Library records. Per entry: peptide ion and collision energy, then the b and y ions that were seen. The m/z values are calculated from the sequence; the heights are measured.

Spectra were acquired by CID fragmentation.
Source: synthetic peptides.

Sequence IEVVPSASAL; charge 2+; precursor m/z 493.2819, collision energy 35
moz:203.139 | intensity:4 | id:y2
moz:243.134 | intensity:6 | id:b2
moz:290.171 | intensity:7 | id:y3
moz:342.202 | intensity:16 | id:b3
moz:361.208 | intensity:2 | id:y4
moz:441.271 | intensity:73 | id:b4
moz:448.240 | intensity:5 | id:y5
moz:538.324 | intensity:2 | id:b5
moz:545.293 | intensity:100 | id:y6
moz:625.356 | intensity:2 | id:b6
moz:644.361 | intensity:6 | id:y7
moz:696.393 | intensity:13 | id:b7
moz:743.430 | intensity:2 | id:y8
moz:783.425 | intensity:6 | id:b8
moz:854.462 | intensity:41 | id:b9
moz:872.472 | intensity:2 | id:y9

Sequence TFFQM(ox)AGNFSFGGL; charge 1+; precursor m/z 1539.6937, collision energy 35
moz:480.245 | intensity:1 | id:y5
moz:627.314 | intensity:1 | id:y6
moz:671.286 | intensity:2 | id:b5
moz:741.357 | intensity:2 | id:y7
moz:742.323 | intensity:10 | id:b6
moz:798.378 | intensity:12 | id:y8
moz:799.344 | intensity:10 | id:b7
moz:869.415 | intensity:30 | id:y9
moz:913.387 | intensity:13 | id:b8
moz:1016.451 | intensity:25 | id:y10
moz:1060.456 | intensity:69 | id:b9
moz:1144.509 | intensity:28 | id:y11
moz:1147.488 | intensity:34 | id:b10
moz:1291.578 | intensity:42 | id:y12
moz:1294.556 | intensity:100 | id:b11
moz:1351.578 | intensity:31 | id:b12
moz:1408.599 | intensity:32 | id:b13
moz:1438.646 | intensity:3 | id:y13

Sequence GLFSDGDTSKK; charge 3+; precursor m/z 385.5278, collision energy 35
moz:138.108 | intensity:1 | id:y2++
moz:147.113 | intensity:1 | id:y1
moz:171.113 | intensity:13 | id:b2
moz:181.624 | intensity:1 | id:y3++
moz:232.147 | intensity:1 | id:y4++
moz:275.208 | intensity:1 | id:y2
moz:289.661 | intensity:1 | id:y5++
moz:318.172 | intensity:3 | id:y6++
moz:318.181 | intensity:3 | id:b3
moz:362.240 | intensity:1 | id:y3
moz:375.685 | intensity:1 | id:y7++
moz:405.213 | intensity:1 | id:b4
moz:419.201 | intensity:9 | id:y8++
moz:463.287 | intensity:1 | id:y4
moz:492.735 | intensity:100 | id:y9++
moz:520.240 | intensity:1 | id:b5
moz:549.277 | intensity:1 | id:y10++
moz:577.262 | intensity:1 | id:b6
moz:578.314 | intensity:1 | id:y5
moz:635.336 | intensity:1 | id:y6
moz:692.289 | intensity:1 | id:b7
moz:750.363 | intensity:1 | id:y7
moz:880.368 | intensity:1 | id:b9

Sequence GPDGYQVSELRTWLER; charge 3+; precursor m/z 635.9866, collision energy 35
moz:209.126 | intensity:1 | id:y3++
moz:270.108 | intensity:8 | id:b3
moz:302.166 | intensity:1 | id:y4++
moz:304.162 | intensity:1 | id:y2
moz:327.130 | intensity:3 | id:b4
moz:417.246 | intensity:2 | id:y3
moz:430.741 | intensity:3 | id:y6++
moz:487.283 | intensity:24 | id:y7++
moz:490.193 | intensity:6 | id:b5
moz:551.804 | intensity:7 | id:y8++
moz:595.320 | intensity:37 | id:y9++
moz:603.325 | intensity:6 | id:y4
moz:618.252 | intensity:11 | id:b6
moz:644.854 | intensity:31 | id:y10++
moz:652.318 | intensity:1 | id:b12++
moz:704.373 | intensity:4 | id:y5
moz:708.883 | intensity:49 | id:y11++
moz:717.320 | intensity:4 | id:b7
moz:745.357 | intensity:2 | id:b13++
moz:790.415 | intensity:38 | id:y12++
moz:801.899 | intensity:1 | id:b14++
moz:804.352 | intensity:2 | id:b8
moz:818.926 | intensity:86 | id:y13++
moz:860.474 | intensity:2 | id:y6
moz:866.420 | intensity:2 | id:b15++
moz:876.439 | intensity:100 | id:y14++
moz:924.966 | intensity:1 | id:y15++
moz:933.395 | intensity:3 | id:b9
moz:973.558 | intensity:1 | id:y7
moz:1046.479 | intensity:1 | id:b10
moz:1102.600 | intensity:1 | id:y8
moz:1202.580 | intensity:1 | id:b11
moz:1288.701 | intensity:1 | id:y10
moz:1303.628 | intensity:1 | id:b12
moz:1579.823 | intensity:1 | id:y12

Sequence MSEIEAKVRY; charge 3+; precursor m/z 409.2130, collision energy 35
moz:182.081 | intensity:15 | id:y1
moz:219.080 | intensity:10 | id:b2
moz:219.129 | intensity:10 | id:y3++
moz:283.176 | intensity:5 | id:y4++
moz:318.695 | intensity:25 | id:y5++
moz:338.182 | intensity:1 | id:y2
moz:348.122 | intensity:1 | id:b3
moz:383.216 | intensity:1 | id:y6++
moz:395.194 | intensity:3 | id:b7++
moz:437.251 | intensity:1 | id:y3
moz:439.758 | intensity:5 | id:y7++
moz:461.206 | intensity:1 | id:b4
moz:504.280 | intensity:23 | id:y8++
moz:522.779 | intensity:1 | id:b9++
moz:547.796 | intensity:100 | id:y9++
moz:565.346 | intensity:1 | id:y4
moz:590.249 | intensity:12 | id:b5
moz:636.383 | intensity:1 | id:y5
moz:661.286 | intensity:1 | id:b6
moz:765.425 | intensity:1 | id:y6
moz:878.509 | intensity:1 | id:y7

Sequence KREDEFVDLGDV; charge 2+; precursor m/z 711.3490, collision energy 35
moz:233.113 | intensity:2 | id:y2
moz:285.203 | intensity:1 | id:b2
moz:290.135 | intensity:2 | id:y3
moz:403.196 | intensity:10 | id:b6++
moz:403.219 | intensity:10 | id:y4
moz:414.246 | intensity:1 | id:b3
moz:452.730 | intensity:4 | id:b7++
moz:510.243 | intensity:18 | id:b8++
moz:518.246 | intensity:5 | id:y5
moz:529.273 | intensity:14 | id:b4
moz:566.785 | intensity:16 | id:b9++
moz:595.296 | intensity:7 | id:b10++
moz:617.314 | intensity:4 | id:y6
moz:647.302 | intensity:1 | id:y11++
moz:652.810 | intensity:100 | id:b11++
moz:658.315 | intensity:6 | id:b5
moz:764.383 | intensity:2 | id:y7
moz:805.384 | intensity:7 | id:b6
moz:893.425 | intensity:4 | id:y8
moz:904.452 | intensity:30 | id:b7
moz:1008.452 | intensity:1 | id:y9
moz:1019.479 | intensity:38 | id:b8
moz:1132.563 | intensity:4 | id:b9
moz:1137.495 | intensity:1 | id:y10
moz:1189.585 | intensity:2 | id:b10
moz:1293.596 | intensity:1 | id:y11
moz:1304.612 | intensity:1 | id:b11

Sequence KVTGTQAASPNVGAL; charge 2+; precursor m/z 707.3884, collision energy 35
moz:203.139 | intensity:1 | id:y2
moz:228.171 | intensity:1 | id:b2
moz:260.160 | intensity:4 | id:y3
moz:329.218 | intensity:2 | id:b3
moz:359.229 | intensity:4 | id:y4
moz:386.240 | intensity:1 | id:b4
moz:471.256 | intensity:1 | id:b10++
moz:473.272 | intensity:2 | id:y5
moz:487.287 | intensity:6 | id:b5
moz:528.278 | intensity:2 | id:b11++
moz:570.325 | intensity:79 | id:y6
moz:577.812 | intensity:27 | id:b12++
moz:606.323 | intensity:18 | id:b13++
moz:615.346 | intensity:19 | id:b6
moz:641.841 | intensity:100 | id:b14++
moz:657.357 | intensity:75 | id:y7
moz:686.383 | intensity:17 | id:b7
moz:728.394 | intensity:9 | id:y8
moz:757.420 | intensity:84 | id:b8
moz:799.431 | intensity:12 | id:y9
moz:844.452 | intensity:82 | id:b9
moz:927.489 | intensity:6 | id:y10
moz:941.505 | intensity:1 | id:b10
moz:1028.537 | intensity:1 | id:y11
moz:1055.548 | intensity:14 | id:b11
moz:1085.559 | intensity:4 | id:y12
moz:1154.616 | intensity:34 | id:b12
moz:1186.606 | intensity:8 | id:y13
moz:1211.638 | intensity:4 | id:b13
moz:1282.675 | intensity:1 | id:b14

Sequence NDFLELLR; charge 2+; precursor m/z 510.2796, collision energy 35
moz:175.119 | intensity:9 | id:y1
moz:230.077 | intensity:31 | id:b2
moz:288.203 | intensity:17 | id:y2
moz:322.211 | intensity:1 | id:y5++
moz:377.146 | intensity:69 | id:b3
moz:395.745 | intensity:5 | id:y6++
moz:401.287 | intensity:29 | id:y3
moz:453.258 | intensity:3 | id:y7++
moz:490.230 | intensity:31 | id:b4
moz:530.330 | intensity:76 | id:y4
moz:619.272 | intensity:12 | id:b5
moz:643.414 | intensity:100 | id:y5
moz:732.356 | intensity:11 | id:b6
moz:790.482 | intensity:94 | id:y6
moz:845.440 | intensity:11 | id:b7
moz:905.509 | intensity:4 | id:y7

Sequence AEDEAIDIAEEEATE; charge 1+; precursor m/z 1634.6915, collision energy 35
moz:516.194 | intensity:2 | id:b5
moz:629.278 | intensity:8 | id:b6
moz:707.273 | intensity:1 | id:y6
moz:744.305 | intensity:23 | id:b7
moz:778.310 | intensity:4 | id:y7
moz:857.389 | intensity:50 | id:b8
moz:891.394 | intensity:13 | id:y8
moz:928.426 | intensity:44 | id:b9
moz:1006.421 | intensity:12 | id:y9
moz:1057.468 | intensity:40 | id:b10
moz:1119.505 | intensity:4 | id:y10
moz:1186.511 | intensity:59 | id:b11
moz:1190.542 | intensity:4 | id:y11
moz:1315.554 | intensity:79 | id:b12
moz:1319.585 | intensity:2 | id:y12
moz:1386.591 | intensity:92 | id:b13
moz:1434.612 | intensity:4 | id:y13
moz:1487.638 | intensity:100 | id:b14
moz:1563.654 | intensity:1 | id:y14

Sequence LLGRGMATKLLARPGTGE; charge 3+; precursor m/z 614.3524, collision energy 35
moz:205.082 | intensity:1 | id:y2
moz:227.175 | intensity:3 | id:b2
moz:249.163 | intensity:1 | id:b5++
moz:284.197 | intensity:1 | id:b3
moz:306.130 | intensity:1 | id:y3
moz:344.175 | intensity:1 | id:y7++
moz:350.202 | intensity:1 | id:b7++
moz:363.151 | intensity:1 | id:y4
moz:440.298 | intensity:3 | id:b4
moz:457.259 | intensity:5 | id:y9++
moz:460.204 | intensity:20 | id:y5
moz:464.773 | intensity:13 | id:b9++
moz:497.319 | intensity:2 | id:b5
moz:521.306 | intensity:46 | id:y10++
moz:521.315 | intensity:46 | id:b10++
moz:571.830 | intensity:4 | id:y11++
moz:577.858 | intensity:23 | id:b11++
moz:607.349 | intensity:1 | id:y12++
moz:616.305 | intensity:1 | id:y6
moz:628.360 | intensity:5 | id:b6
moz:687.342 | intensity:58 | id:y7
moz:691.427 | intensity:30 | id:b13++
moz:699.397 | intensity:11 | id:b7
moz:701.380 | intensity:2 | id:y14++
moz:739.953 | intensity:1 | id:b14++
moz:768.464 | intensity:2 | id:b15++
moz:779.430 | intensity:1 | id:y15++
moz:800.426 | intensity:100 | id:y8
moz:800.445 | intensity:100 | id:b8
moz:807.941 | intensity:9 | id:y16++
moz:818.988 | intensity:5 | id:b16++
moz:847.498 | intensity:5 | id:b17++
moz:864.483 | intensity:3 | id:y17++
moz:913.510 | intensity:45 | id:y9
moz:928.540 | intensity:22 | id:b9
moz:1041.605 | intensity:2 | id:y10
moz:1041.624 | intensity:2 | id:b10
moz:1142.653 | intensity:1 | id:y11
moz:1225.745 | intensity:1 | id:b12
moz:1401.752 | intensity:1 | id:y14

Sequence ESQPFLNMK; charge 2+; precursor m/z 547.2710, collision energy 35
moz:217.082 | intensity:2 | id:b2
moz:253.144 | intensity:1 | id:y4++
moz:278.153 | intensity:6 | id:y2
moz:326.678 | intensity:1 | id:y5++
moz:345.140 | intensity:5 | id:b3
moz:375.204 | intensity:12 | id:y6++
moz:392.196 | intensity:33 | id:y3
moz:439.234 | intensity:8 | id:y7++
moz:482.750 | intensity:2 | id:y8++
moz:505.280 | intensity:14 | id:y4
moz:589.262 | intensity:1 | id:b5
moz:652.349 | intensity:5 | id:y5
moz:702.346 | intensity:2 | id:b6
moz:749.401 | intensity:100 | id:y6
moz:816.389 | intensity:2 | id:b7
moz:877.460 | intensity:2 | id:y7
moz:947.429 | intensity:5 | id:b8
moz:964.492 | intensity:3 | id:y8